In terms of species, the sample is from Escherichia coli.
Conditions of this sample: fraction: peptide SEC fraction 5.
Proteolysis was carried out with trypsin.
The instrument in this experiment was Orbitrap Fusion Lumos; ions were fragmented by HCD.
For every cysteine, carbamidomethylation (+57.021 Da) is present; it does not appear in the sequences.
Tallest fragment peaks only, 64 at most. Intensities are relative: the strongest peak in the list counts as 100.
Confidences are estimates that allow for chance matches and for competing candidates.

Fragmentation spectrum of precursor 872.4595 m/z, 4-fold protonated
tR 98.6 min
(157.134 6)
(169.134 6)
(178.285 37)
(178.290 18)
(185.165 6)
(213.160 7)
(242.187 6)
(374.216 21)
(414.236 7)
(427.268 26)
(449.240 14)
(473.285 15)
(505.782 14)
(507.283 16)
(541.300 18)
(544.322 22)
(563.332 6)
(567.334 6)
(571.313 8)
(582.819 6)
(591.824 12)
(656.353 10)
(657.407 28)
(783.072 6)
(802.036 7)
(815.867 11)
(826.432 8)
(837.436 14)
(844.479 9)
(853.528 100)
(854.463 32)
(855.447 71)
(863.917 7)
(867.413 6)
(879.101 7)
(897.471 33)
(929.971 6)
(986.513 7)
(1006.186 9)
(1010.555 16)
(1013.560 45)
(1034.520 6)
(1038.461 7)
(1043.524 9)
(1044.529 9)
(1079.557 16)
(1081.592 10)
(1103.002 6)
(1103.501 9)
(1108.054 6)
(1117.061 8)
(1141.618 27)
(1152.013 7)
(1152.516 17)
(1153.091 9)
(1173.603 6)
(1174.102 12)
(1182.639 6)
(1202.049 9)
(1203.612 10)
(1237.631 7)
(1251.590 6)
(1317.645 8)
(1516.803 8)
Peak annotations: y8+ 853.528 | y9+ 1013.560 | b9+ 897.471 | y6+ 657.407 | y10+ 1141.618 | y8++ 427.268 | y5+ 544.322 | y3+ 374.216 | b11++ 541.300 | y9++ 507.283 | y19++ 1079.557 | b10+ 1010.555 | y4+ 473.285 | b9++ 449.240 | b10++ 505.782 | b22++ isotope 1174.102 | b12++ 591.824 | b11+ 1081.592 | y21++ 1203.612 | b13-H2O++ 656.353 | y20++ 1153.091 | b20++ 1043.524 | b24++ 1317.645 | y13+ 1516.803 | y10++ 571.313 | b8+ 826.432 | b21++ 1117.061 | b17-H2O++ 863.917 | b23++ 1237.631 | b4+ 414.236 | int VL 213.160 | b12-H2O++ 582.819 | int KL 242.187 | b20-H2O++ 1034.520 | b22++ 1173.603 | int VL-CO 185.165 | b21-H2O++ 1108.054 | b12+ 1182.639
Best hit: DGKLPSDLAIATFGDNELLDFLQCPVLAVAQR (99%)
Modifications: only the fixed ones; Chemical formula: C155H248N40O49S; Theoretical neutral mass: 3485.7865 Da; Mass error: +6.4 ppm; Matched intensity: 64%; Cleavages seen: 17 of 31; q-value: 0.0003; Organism: Escherichia coli; Measured neutral mass: 3485.809 Da